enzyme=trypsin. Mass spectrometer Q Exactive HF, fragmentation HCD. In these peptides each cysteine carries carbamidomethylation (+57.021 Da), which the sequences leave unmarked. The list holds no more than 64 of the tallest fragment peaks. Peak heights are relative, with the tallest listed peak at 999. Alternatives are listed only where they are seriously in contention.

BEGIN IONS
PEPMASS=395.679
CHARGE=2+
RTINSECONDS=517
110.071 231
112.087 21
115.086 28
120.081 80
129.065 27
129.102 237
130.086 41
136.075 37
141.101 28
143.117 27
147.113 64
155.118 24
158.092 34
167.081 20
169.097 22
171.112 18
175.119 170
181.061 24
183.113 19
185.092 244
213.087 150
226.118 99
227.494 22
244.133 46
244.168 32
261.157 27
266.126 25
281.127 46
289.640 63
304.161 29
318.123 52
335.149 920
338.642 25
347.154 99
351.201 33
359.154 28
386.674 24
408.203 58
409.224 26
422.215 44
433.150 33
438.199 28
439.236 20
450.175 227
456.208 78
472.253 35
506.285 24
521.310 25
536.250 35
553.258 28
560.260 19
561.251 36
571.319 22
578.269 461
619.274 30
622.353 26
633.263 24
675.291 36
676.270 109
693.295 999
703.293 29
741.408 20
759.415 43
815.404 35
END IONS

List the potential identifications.
AASEPCR, highly likely, 85%

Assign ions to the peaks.
112.087: imm(R-17)
115.086: a2
158.092: y1-17
175.119: y1
281.127: y4(2+)
318.123: y2-17
335.149: y2
359.154: b4
386.674: p-18(2+)
438.199: b5-18
456.208: b5
561.251: y4
Probable co-eluting peptide: KAPQHTAVGFK/3 at m/z 395.22, with y1 147.113, y3 351.201, y5 521.310, y6 622.353, y7 759.415